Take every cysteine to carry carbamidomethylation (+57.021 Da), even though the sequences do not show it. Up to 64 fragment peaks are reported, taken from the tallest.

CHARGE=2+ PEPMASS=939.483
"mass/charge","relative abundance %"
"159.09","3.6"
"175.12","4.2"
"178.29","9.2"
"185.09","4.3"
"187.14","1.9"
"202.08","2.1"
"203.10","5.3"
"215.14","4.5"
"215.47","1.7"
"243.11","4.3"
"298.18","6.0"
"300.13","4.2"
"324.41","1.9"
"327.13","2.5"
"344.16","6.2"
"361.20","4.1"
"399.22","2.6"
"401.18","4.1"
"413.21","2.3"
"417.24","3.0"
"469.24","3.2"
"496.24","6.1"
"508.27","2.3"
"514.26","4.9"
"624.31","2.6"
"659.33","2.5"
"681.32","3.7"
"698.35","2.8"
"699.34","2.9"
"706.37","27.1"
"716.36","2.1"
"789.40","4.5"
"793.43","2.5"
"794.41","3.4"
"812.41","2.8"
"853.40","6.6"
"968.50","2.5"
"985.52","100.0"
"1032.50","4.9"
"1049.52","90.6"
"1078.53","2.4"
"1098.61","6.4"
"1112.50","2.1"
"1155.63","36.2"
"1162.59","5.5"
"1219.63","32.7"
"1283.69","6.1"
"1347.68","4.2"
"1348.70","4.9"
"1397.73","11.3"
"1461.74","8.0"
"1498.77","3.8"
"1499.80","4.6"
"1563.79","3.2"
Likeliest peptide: TTITNQGLPVM[Oxidation]PTFWR
Chance of being right: 99%
Competing matches: none found
PTMs: oxidation on M11 | Chemical formula: C85H132N22O24S | Calculated monoisotopic mass: 1876.9506 Da | Explained intensity: 85% | Cleavages seen: 11 of 15 | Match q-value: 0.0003 | Specificity: one end was not made by the enzyme | Order not shown by the fragments: I3-T4, P9-V10, P12-T13
Identified fragments: 159.09 -> imm W, 175.12 -> y1, 185.09 -> b2-H2O, 187.14 -> TI-CO internal, 203.10 -> b2, 215.14 -> TI internal, 243.11 -> NQ internal, 298.18 -> b3-H2O, 300.13 -> NQG internal, 344.16 -> PVM[Oxidation] internal, 361.20 -> y2, 399.22 -> b4-H2O, 401.18 -> TNQG internal, 413.21 -> NQGL internal, 417.24 -> b4, 508.27 -> y3, 659.33 -> b6, 698.35 -> b7-H2O, 706.37 -> y5, 716.36 -> b7, 789.40 -> y6-CH4SO, 812.41 -> b8-NH3, 853.40 -> y6, 985.52 -> y8-CH4SO, 1032.50 -> y8-NH3, 1049.52 -> y8, 1098.61 -> y9-CH4SO, 1155.63 -> y10-CH4SO, 1219.63 -> y10, 1283.69 -> y11-CH4SO, 1347.68 -> y11, 1397.73 -> y12-CH4SO, 1461.74 -> y12, 1498.77 -> y13-CH4SO

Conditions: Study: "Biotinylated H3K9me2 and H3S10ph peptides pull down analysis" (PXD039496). Taxon: Mus musculus. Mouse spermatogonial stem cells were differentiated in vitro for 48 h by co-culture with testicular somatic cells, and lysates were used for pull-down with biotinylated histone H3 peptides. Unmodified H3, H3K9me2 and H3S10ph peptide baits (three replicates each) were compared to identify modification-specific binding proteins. The peptides result from digestion with trypsin. Spectrometer: Orbitrap Fusion Lumos. Peaks come from MaxQuant's processed lists, in which most multiply charged fragments are given as 1+.